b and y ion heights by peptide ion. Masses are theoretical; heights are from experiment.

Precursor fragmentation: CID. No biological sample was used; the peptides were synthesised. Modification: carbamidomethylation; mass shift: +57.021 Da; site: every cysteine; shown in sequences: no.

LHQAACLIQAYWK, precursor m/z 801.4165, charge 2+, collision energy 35
m/z:251.150 I:362 assignment:b2 | m/z:333.192 I:113 assignment:y2 | m/z:341.160 I:22 assignment:b6^2 | m/z:379.209 I:251 assignment:b3 | m/z:450.246 I:93 assignment:b4
m/z:454.245 I:13 assignment:b8^2 | m/z:461.263 I:14 assignment:y7^2 | m/z:496.255 I:141 assignment:y3 | m/z:518.274 I:5 assignment:b9^2 | m/z:521.283 I:179 assignment:b5
m/z:541.279 I:55 assignment:y8^2 | m/z:567.293 I:226 assignment:y4 | m/z:576.797 I:15 assignment:y9^2 | m/z:612.316 I:18 assignment:y10^2 | m/z:635.324 I:32 assignment:b11^2
m/z:676.345 I:77 assignment:y11^2 | m/z:681.314 I:109 assignment:b6 | m/z:695.351 I:331 assignment:y5 | m/z:728.364 I:157 assignment:b12^2 | m/z:744.874 I:563 assignment:y12^2
m/z:794.398 I:101 assignment:b7 | m/z:808.435 I:131 assignment:y6 | m/z:907.482 I:298 assignment:b8 | m/z:921.519 I:151 assignment:y7 | m/z:1035.540 I:192 assignment:b9
m/z:1081.550 I:443 assignment:y8 | m/z:1106.578 I:194 assignment:b10 | m/z:1152.587 I:427 assignment:y9 | m/z:1223.624 I:646 assignment:y10 | m/z:1269.641 I:284 assignment:b11
m/z:1351.683 I:999 assignment:y11 | m/z:1455.720 I:86 assignment:b12

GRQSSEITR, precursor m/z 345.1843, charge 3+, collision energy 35
m/z:138.587 I:4 assignment:y2^2 | m/z:175.119 I:466 assignment:y1 | m/z:195.129 I:218 assignment:y3^2 | m/z:214.130 I:42 assignment:b2 | m/z:215.114 I:49 assignment:b4^2
m/z:258.630 I:413 assignment:b5^2 | m/z:259.650 I:83 assignment:y4^2 | m/z:276.167 I:452 assignment:y2 | m/z:303.166 I:131 assignment:y5^2 | m/z:323.151 I:999 assignment:b6^2
m/z:379.693 I:328 assignment:b7^2 | m/z:389.251 I:885 assignment:y3 | m/z:410.712 I:56 assignment:y7^2 | m/z:429.220 I:143 assignment:b4 | m/z:430.217 I:249 assignment:b8^2
m/z:488.762 I:284 assignment:y8^2 | m/z:516.253 I:146 assignment:b5 | m/z:518.293 I:410 assignment:y4 | m/z:605.325 I:30 assignment:y5 | m/z:645.295 I:133 assignment:b6

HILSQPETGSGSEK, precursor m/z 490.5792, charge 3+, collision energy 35
m/z:147.113 I:7 assignment:y1 | m/z:182.097 I:3 assignment:y3^2 | m/z:182.621 I:3 assignment:b3^2 | m/z:210.608 I:1 assignment:y4^2 | m/z:226.137 I:136 assignment:b4^2
m/z:251.150 I:55 assignment:b2 | m/z:254.124 I:4 assignment:y5^2 | m/z:276.155 I:26 assignment:y2 | m/z:290.166 I:89 assignment:b5^2 | m/z:333.159 I:56 assignment:y7^2
m/z:338.692 I:77 assignment:b6^2 | m/z:363.187 I:16 assignment:y3 | m/z:364.234 I:68 assignment:b3 | m/z:397.680 I:25 assignment:y8^2 | m/z:403.214 I:367 assignment:b7^2
m/z:420.209 I:60 assignment:y4 | m/z:446.206 I:999 assignment:y9^2 | m/z:451.266 I:55 assignment:b4 | m/z:453.738 I:374 assignment:b8^2 | m/z:482.248 I:117 assignment:b9^2
m/z:507.241 I:50 assignment:y5 | m/z:510.236 I:5 assignment:y10^2 | m/z:525.764 I:48 assignment:b10^2 | m/z:553.752 I:7 assignment:y11^2 | m/z:554.275 I:12 assignment:b11^2
m/z:564.262 I:222 assignment:y6 | m/z:579.325 I:846 assignment:b5 | m/z:597.791 I:16 assignment:b12^2 | m/z:610.294 I:14 assignment:y12^2 | m/z:662.312 I:42 assignment:b13^2
m/z:665.310 I:368 assignment:y7 | m/z:676.378 I:3 assignment:b6 | m/z:794.353 I:29 assignment:y8 | m/z:805.420 I:35 assignment:b7 | m/z:891.405 I:122 assignment:y9
m/z:906.468 I:1 assignment:b8 | m/z:963.489 I:1 assignment:b9 | m/z:1019.464 I:1 assignment:y10 | m/z:1050.521 I:1 assignment:b10 | m/z:1106.496 I:1 assignment:y11
m/z:1107.543 I:1 assignment:b11